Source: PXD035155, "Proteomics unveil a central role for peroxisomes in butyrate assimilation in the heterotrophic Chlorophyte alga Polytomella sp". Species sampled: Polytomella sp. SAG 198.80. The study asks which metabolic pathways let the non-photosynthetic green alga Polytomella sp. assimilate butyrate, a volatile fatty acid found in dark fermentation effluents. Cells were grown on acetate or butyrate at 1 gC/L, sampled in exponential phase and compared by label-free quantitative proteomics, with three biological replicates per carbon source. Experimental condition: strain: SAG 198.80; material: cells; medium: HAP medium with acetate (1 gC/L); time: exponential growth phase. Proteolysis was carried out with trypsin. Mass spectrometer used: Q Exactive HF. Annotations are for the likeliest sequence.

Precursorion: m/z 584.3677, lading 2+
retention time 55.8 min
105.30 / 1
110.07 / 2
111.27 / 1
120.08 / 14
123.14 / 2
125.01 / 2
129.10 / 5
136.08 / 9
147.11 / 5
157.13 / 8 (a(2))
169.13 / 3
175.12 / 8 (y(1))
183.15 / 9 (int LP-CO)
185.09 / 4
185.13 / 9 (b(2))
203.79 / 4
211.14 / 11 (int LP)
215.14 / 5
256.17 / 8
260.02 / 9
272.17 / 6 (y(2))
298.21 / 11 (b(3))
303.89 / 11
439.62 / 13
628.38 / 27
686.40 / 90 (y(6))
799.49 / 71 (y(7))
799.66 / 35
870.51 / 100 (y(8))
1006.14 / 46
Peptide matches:
#1 ALLALGMILPR (0.99)
Explained intensity: 61%
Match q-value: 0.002
Source protein: Uncharacterized protein (PPAR00522_LOCUS17732, A0A7S0VF92)
Protein positions: 195-205
Stretches of unproven order: A1-L2, G6-L9